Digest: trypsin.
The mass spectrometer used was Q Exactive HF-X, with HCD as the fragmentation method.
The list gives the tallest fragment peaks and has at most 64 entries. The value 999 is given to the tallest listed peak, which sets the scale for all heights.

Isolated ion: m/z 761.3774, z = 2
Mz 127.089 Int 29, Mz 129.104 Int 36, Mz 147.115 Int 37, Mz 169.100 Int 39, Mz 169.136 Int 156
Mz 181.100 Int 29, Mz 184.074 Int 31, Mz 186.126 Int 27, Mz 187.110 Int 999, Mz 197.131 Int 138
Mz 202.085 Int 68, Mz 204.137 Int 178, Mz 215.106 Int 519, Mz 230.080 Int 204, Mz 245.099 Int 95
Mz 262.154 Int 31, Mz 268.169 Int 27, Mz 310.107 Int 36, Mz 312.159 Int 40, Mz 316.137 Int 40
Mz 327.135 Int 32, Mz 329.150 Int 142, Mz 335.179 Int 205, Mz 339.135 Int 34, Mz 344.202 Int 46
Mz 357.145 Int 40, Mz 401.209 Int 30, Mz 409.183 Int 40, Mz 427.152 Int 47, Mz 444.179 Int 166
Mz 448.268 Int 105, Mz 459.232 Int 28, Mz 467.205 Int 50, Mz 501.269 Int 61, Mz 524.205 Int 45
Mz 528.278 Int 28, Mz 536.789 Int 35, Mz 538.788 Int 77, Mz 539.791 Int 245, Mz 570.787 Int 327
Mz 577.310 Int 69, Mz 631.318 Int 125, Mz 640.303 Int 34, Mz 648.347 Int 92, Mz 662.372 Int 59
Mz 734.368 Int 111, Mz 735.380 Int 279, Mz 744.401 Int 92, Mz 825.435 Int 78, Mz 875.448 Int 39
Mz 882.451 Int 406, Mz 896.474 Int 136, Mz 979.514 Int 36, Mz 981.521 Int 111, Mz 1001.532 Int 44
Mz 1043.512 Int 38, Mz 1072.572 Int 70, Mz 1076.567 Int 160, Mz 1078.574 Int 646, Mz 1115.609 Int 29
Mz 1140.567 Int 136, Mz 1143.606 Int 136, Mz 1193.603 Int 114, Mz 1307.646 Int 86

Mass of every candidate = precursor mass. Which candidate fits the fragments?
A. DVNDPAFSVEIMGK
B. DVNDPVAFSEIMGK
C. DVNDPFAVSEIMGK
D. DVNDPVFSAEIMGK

Answer D: DVNDPVFSAEIMGK.

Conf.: 0.99
Identified fragments:
y1 +K	147.115
y2 +G	204.137
y3 +M	335.179
y4 +I	448.268
y5 +E	577.310
y6 +A	648.347
y7 +S	735.380
y8 +F	882.451
y9 +V	981.521
y10 +P	1078.574
y10(2+)	539.791
y11 +D	1193.603
y12 +N	1307.646
b2 +DV	215.106
b3 +N	329.150
b4 +D	444.179
b6 +PV	640.303
y1-H2O	129.104
y2-H2O	186.126
y6-NH3	631.318
b4-NH3	427.152
b5-NH3	524.205
a2	187.110
internal PV-CO	169.136
internal PV	197.131
internal ND-CO	202.085
internal ND	230.080
internal DPV	312.159
internal NDP	327.135
internal PVF	344.202
internal SAEI	401.209
internal DPVF	459.232
Probable second peptide in the scan: ANSGHPGLPLGAAPM(+15.99)AYTLWSR, 3+, precursor 761.73. Ions: y2 262.154, b5 467.205, y5 662.372, b8 734.368, y6 825.435, y7 896.474, b11 1001.532, y8 1043.512, b12 1072.572, y9 1140.567, b13 1143.606